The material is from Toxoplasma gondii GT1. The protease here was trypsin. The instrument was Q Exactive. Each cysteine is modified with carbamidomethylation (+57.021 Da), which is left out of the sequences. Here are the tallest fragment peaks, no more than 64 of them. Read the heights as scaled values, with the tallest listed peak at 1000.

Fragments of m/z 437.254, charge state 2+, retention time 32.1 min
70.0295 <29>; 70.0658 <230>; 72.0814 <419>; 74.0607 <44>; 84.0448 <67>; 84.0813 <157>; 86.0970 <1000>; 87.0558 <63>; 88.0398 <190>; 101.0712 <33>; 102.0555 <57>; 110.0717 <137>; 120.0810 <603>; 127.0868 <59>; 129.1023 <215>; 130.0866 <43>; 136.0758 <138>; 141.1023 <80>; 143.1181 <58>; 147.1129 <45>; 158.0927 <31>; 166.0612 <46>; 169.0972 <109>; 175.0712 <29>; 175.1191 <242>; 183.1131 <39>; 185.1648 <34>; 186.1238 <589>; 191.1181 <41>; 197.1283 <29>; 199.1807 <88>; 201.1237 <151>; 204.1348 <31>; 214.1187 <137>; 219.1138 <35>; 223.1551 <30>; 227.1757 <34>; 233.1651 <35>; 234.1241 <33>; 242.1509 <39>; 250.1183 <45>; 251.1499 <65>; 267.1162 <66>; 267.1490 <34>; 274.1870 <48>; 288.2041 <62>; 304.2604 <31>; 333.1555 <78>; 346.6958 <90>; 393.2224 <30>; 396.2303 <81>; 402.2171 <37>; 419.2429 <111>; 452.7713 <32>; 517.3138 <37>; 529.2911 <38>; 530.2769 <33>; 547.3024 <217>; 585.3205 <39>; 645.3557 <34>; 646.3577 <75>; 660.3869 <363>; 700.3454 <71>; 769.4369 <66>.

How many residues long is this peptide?
A total of 7 residues.

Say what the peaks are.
[(72.0814, "imm(V)"), (84.0448, "imm(Q-NH3)"), (86.0970, "imm(L/I)"), (87.0558, "a1"), (101.0712, "imm(Q)"), (158.0927, "y1-NH3"), (175.1191, "y1"), (186.1238, "a2"), (214.1187, "b2"), (242.1509, "int. IQ"), (288.2041, "y2"), (402.2171, "y3-NH3"), (419.2429, "y3"), (529.2911, "y4-H2O"), (530.2769, "y4-NH3"), (547.3024, "y4"), (660.3869, "y5")]

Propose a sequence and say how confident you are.
NVIQMLR (confidence 99%)

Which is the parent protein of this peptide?
Bifunctional dihydrofolate reductase-thymidylate synthase (Q07422), residues 457 to 463.